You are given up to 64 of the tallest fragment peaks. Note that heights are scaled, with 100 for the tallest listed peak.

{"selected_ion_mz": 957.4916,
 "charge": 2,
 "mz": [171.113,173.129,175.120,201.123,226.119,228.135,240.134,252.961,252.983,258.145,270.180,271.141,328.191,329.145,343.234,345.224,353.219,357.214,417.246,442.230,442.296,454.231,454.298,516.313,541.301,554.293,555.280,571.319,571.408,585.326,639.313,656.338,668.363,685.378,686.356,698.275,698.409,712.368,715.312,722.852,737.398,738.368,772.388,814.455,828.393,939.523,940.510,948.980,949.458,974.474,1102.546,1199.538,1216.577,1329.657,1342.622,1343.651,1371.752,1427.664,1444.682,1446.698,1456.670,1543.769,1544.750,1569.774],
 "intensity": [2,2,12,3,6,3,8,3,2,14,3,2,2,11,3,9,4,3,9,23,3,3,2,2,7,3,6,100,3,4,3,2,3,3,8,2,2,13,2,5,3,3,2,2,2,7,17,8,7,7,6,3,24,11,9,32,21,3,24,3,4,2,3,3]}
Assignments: {"175.120": "y1 +R", "345.224": "y3 +GL", "571.319": "y5 +PE", "686.356": "y6 +D", "814.455": "y7 +K", "974.474": "y8 +C(cam)", "1102.546": "y9 +Q", "1216.577": "y10 +N", "1329.657": "y11 +I", "1444.682": "y12 +D", "722.852": "y12^2", "1543.769": "y13 +V", "772.388": "y13^2", "171.113": "b2 +IG", "258.145": "b3 +S", "585.326": "b6 +LVD", "698.409": "b7 +I", "940.510": "b9 +NQ", "1343.651": "b12 +C(cam)KD", "1569.774": "b14 +PE", "554.293": "y5-NH3", "1199.538": "y10-NH3", "656.338": "y11-H2O^2", "1427.664": "y12-NH3", "240.134": "b3-H2O", "353.219": "b4-H2O", "948.980": "precursor-NH3^2", "173.129": "int. SL-CO", "201.123": "int. SL", "228.135": "int. IN", "357.214": "int. GSLV", "442.230": "int. VDIN"}
Matches:
1. IGSLVDINQC(cam)KDPEGLR (prob. 0.99)
Theoretical neutral mass: 1912.9677 Da
Explained intensity: 69%
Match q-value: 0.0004
Protein match: Uncharacterized protein (NEMVEDRAFT_v1g200013, A7RP78)
Protein positions: 106-122
Taxon: Nematostella vectensis
Observed mass: 1912.969 Da
Order not shown by the fragments: I1-G2, P13-E14, G15-L16

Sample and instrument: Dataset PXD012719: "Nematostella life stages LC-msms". Sampled organism(s): Nematostella vectensis. Proteolysis was carried out with trypsin. Which instrument? Q Exactive. Multiply charged fragments may be listed at their singly charged m/z, since the data were charge-deconvoluted.